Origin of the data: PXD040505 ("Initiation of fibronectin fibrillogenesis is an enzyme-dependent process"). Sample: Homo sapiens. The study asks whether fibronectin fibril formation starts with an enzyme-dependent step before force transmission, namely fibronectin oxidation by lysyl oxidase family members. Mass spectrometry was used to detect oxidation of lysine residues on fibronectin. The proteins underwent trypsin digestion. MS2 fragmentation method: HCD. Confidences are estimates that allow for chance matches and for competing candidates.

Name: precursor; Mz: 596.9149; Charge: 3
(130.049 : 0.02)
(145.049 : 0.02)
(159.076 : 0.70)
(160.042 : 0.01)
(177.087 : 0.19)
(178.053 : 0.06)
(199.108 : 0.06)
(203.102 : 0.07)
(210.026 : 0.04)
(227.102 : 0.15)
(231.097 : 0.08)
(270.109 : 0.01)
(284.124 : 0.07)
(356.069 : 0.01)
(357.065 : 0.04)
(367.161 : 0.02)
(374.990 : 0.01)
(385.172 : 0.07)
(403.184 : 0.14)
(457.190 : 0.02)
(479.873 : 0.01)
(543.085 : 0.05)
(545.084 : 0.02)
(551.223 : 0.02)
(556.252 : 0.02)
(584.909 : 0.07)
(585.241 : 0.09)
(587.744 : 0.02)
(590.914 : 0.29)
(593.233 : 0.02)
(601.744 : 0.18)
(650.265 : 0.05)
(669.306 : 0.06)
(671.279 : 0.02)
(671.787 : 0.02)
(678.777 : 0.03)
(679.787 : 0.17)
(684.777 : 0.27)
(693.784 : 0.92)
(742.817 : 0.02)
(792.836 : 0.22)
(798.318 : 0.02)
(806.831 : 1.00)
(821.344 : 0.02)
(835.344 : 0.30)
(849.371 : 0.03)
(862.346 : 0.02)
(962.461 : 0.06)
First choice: C(cam)DNC(cam)RRPGGEPSPEGT, probability 90%
Formula: C68H109N25O28S2 | Monoisotopic mass: 1787.7315 Da | Precursor mass error: -4.8 ppm | Matched intensity: 77% | Bonds covered: 6 of 15 | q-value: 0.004 | From protein: Fibronectin (FN1, P02751) | Residues: 2421-2436 | Protein's organism: Homo sapiens | Neutral mass: 1787.723 Da | Peptide ends: one end was not made by the enzyme | Order not fixed by the main ion series: C1-R6, P7-E10, P13-E14
Identified fragments: b14++ = 806.831 | b12++ = 693.784 | y2-H2O = 159.076 | b15++ = 835.344 | precursor-H2O+++ = 590.914 | b12-H2O++ = 684.777 | y2 = 177.087 | b10++ = 601.744 | internal EP = 227.102 | y4 = 403.184 | y4-H2O = 385.172 | internal GEP = 284.124 | internal EP-CO = 199.108 | b11++ = 650.265 | b14-NH3++ = 798.318 | b10-NH3++ = 593.233 | b6 = 862.346